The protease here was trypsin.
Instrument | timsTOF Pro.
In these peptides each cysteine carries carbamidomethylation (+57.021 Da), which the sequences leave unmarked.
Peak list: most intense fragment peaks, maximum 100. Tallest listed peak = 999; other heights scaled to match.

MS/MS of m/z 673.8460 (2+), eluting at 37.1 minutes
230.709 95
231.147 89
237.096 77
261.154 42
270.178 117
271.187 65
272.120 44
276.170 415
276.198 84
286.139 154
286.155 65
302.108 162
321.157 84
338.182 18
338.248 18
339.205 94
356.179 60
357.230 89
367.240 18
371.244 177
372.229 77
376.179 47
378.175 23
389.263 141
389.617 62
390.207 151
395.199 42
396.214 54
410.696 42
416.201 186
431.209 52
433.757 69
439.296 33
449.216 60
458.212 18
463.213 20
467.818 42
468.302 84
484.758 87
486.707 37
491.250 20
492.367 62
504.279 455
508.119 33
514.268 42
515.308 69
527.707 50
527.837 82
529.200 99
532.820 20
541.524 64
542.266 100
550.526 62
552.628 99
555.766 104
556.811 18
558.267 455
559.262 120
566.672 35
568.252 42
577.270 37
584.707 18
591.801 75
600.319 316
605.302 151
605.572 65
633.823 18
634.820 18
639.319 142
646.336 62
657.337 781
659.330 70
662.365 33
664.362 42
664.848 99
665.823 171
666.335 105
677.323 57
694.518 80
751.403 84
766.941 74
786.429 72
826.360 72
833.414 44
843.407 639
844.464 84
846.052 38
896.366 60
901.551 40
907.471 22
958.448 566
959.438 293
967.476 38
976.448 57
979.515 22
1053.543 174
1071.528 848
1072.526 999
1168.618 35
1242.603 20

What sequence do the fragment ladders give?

Precursor at m/z 673.8460 and 2+, hence neutral mass 1345.677 Da.

y series, C-terminal residue first, counted from water plus a proton (19.018):
y2 338.182: +319.164 = possibly R + Y (order not shown)
y3 395.199: +57.017 = G
y4 558.267: +163.068 = Y
y5 657.337: +99.070 = V
y6 843.407: +186.070 = W
y7 958.448: +115.041 = D
y8 1071.528: +113.080 = L/I
MH+ exceeds the last y ion by 275.16, corresponding to possibly F + K (order not shown)

Here is the b series, read from the N-terminus and starting from a proton (1.007):
b2 276.170: +275.163 = possibly F + K (order not shown)
b4 504.279: +228.109 = possibly D + L/I, or E + V, or M + P (order not shown)

Putting the steps together: [gap 275.163]LDWVYG[gap 319.164]. This is not a full sequence. L stands for leucine or isoleucine, which have the same mass.

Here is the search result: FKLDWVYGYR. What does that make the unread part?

275.163: FK, 275.163 by calculation
319.164: YR, 319.164 by calculation
The peptide's calculated mass is 1345.682 Da.

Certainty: firm
Assignments: b2 at 276.170, int WV at 286.155, y2-NH3 at 321.157, y2 at 338.182, b3-H2O at 371.244, b3-NH3 at 372.229, y3-NH3 at 378.175, y3 at 395.199, int WVY at 449.216, b4 at 504.279, int LDWV at 514.268, y4 at 558.267, y9-NH3++ at 591.801, y9++ at 600.319, y5 at 657.337, prec-H2O++ at 664.848, y6 at 843.407, y7 at 958.448, y8 at 1071.528, y8 M+1 at 1072.526